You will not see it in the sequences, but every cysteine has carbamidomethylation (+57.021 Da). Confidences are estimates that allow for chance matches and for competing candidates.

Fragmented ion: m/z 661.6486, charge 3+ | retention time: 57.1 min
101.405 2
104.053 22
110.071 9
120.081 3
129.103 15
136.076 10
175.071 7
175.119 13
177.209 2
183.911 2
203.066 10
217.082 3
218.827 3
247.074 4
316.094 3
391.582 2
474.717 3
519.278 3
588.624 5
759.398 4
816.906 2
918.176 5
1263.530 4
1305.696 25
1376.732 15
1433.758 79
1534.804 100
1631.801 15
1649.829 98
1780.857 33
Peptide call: DSMDTGAGSIREAGGAFGKR
Probability: 90%
Mods: none | Molecular formula: C80H131N27O30S | Calculated monoisotopic mass: 1981.9276 Da | Precursor mass error: -1.8 ppm | Share of listed intensity explained: 84% | Protein: ATPase inhibitor, mitochondrial (Atp5if1, O35143) | Species: Mus musculus | Residues whose order the peaks leave open: D1-S2, G8-K19
Ions assigned:
101.405 2 n/a
104.053 22 imm(M)
110.071 9 n/a
120.081 3 imm(F)
129.103 15 n/a
136.076 10 n/a
175.071 7 a2
175.119 13 y1
177.209 2 n/a
183.911 2 n/a
203.066 10 b2
217.082 3 internal DT
218.827 3 n/a
247.074 4 internal MD
316.094 3 b3-H2O
391.582 2 n/a
474.717 3 n/a
519.278 3 n/a
588.624 5 n/a
759.398 4 y16-NH3^2
816.906 2 y17-NH3^2
918.176 5 n/a
1263.530 4 n/a
1305.696 25 y13
1376.732 15 y14
1433.758 79 y15
1534.804 100 y16
1631.801 15 n/a
1649.829 98 y17
1780.857 33 y18

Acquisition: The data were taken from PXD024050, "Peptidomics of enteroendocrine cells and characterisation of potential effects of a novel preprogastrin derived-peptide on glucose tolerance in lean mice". Sample organism: Mus musculus. Measurement was carried out with no protease digestion. Analysis was carried out on Q Exactive.